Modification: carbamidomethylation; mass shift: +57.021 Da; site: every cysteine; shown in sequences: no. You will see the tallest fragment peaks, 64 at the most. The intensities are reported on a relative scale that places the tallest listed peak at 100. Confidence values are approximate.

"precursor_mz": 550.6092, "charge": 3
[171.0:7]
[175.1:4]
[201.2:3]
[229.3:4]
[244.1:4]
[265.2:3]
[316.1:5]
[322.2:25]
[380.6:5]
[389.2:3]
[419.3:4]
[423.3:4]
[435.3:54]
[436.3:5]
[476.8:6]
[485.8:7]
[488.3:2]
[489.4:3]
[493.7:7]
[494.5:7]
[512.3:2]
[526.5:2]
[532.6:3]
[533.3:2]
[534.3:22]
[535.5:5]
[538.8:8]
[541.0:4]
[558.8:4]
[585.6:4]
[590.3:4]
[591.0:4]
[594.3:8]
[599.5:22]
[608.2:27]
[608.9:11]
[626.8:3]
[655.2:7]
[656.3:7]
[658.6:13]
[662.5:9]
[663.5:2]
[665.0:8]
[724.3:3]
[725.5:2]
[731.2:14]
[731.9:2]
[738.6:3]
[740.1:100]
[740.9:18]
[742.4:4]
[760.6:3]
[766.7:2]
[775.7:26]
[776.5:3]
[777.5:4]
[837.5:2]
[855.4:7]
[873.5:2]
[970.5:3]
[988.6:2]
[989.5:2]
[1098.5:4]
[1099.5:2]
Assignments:
* 175.1 = y1
* 201.2 = b2
* 322.2 = y2
* 435.3 = y3
* 436.3 = y3 13C
* 489.4 = y8++
* 534.3 = y4
* 535.5 = y4 13C
* 558.8 = b10++
* 599.5 = b11-H2O++
* 608.2 = b11++
* 662.5 = y5
* 663.5 = y5 13C
* 665.0 = b12++
* 738.6 = b13++
* 777.5 = y6
* 988.6 = b9
Matches:
1. EAFHGMSLDQVLFR (99%)
Mods: none
Formula: C74H112N20O21S
Monoisotopic mass: 1648.8032 Da
Bond coverage: 8 of 13
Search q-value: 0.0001
Protein match: Chaperone protein DNAJ, putative (Tb06.4M18.1050, Q584Q8)
Measured neutral mass: 1648.806 Da

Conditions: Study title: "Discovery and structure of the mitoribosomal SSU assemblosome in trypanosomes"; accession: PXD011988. The sample comes from Trypanosoma brucei brucei TREU927. Sample conditions: strain: TREU927; material: affinity-purified mitoribosomal small subunit assembly intermediate. Digestion enzyme: trypsin. MS instrument: LTQ Orbitrap Elite. Fragments were measured at unit resolution, so match them within 0.5 m/z.